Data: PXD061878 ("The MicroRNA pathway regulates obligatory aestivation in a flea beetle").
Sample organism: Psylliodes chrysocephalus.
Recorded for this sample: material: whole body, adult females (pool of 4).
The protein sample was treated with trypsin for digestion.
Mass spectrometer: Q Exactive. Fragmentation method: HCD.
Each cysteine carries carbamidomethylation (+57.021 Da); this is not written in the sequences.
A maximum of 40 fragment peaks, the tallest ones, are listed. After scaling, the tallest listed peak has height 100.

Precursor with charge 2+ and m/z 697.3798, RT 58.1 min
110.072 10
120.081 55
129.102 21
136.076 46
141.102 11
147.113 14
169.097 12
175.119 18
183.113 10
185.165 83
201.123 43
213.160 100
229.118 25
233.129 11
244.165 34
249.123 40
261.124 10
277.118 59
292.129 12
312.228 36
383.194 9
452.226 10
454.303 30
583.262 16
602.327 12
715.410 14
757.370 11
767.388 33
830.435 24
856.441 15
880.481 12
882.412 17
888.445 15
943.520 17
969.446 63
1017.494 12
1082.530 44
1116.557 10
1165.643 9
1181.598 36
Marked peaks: 147.113 = y1, 767.388 = y6, 880.481 = y7, 1165.643 = y10, 229.118 = b2, 129.102 = y1-H2O, 383.194 = b4-H2O, 201.123 = a2, 136.076 = immonium Y
Peptide: EVATLIENLYTK (strong, 90%)
Modifications: none; Theoretical neutral mass: 1392.7500 Da; Matched intensity: 20%; Cleavages seen: 4 of 11; From protein: CLIC N-terminal domain-containing protein (PSYICH_LOCUS9145, A0A9P0CY72); Observed mass: 1392.745 Da; Residues the ladder does not order: E1-V2, A3-L5, E7-T11